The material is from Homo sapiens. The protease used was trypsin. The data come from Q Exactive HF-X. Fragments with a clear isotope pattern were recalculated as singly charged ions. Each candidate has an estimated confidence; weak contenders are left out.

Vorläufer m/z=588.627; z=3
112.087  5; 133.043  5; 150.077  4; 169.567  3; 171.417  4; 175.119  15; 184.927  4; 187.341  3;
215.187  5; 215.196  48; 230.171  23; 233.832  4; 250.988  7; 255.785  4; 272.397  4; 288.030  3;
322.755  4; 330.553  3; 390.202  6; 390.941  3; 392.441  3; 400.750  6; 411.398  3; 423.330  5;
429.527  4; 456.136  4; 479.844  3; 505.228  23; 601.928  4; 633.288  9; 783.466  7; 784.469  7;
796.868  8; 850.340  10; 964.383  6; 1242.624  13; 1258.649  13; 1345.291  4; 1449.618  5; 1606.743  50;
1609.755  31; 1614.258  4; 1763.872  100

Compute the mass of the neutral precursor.
Multiplying (m/z − 1.00728) by 3 gives a neutral mass of 1762.859 Da.

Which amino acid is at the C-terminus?
Residue: arginine (R).

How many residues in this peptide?
11 amino acid residues.

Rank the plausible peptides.
[TMT6plex]-C[Carbamidomethyl]DQC[Carbamidomethyl]GNPK[TMT6plex]GNR - 0.99

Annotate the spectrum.
parent at 1763.872; tag ion at 230.171; b2 at 505.228; y1 at 175.119; y9-NH3 at 1242.624; b5 at 850.340; b3 at 633.288; y5-NH3 M+1 at 784.469; y5-NH3 at 783.466; b6 at 964.383; b1 at 390.202; y5 2+ at 400.750; imm. C(cam) at 133.043; imm. R-NH3 at 112.087

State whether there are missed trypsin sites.
1, located after K8.

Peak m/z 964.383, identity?
The signal at m/z 964.383 is annotated b6: the first 6 residues (CDQCGN), charge 1+.

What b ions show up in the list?
b1, b2, b3, b5 and b6.

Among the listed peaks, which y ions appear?
y1 and y5.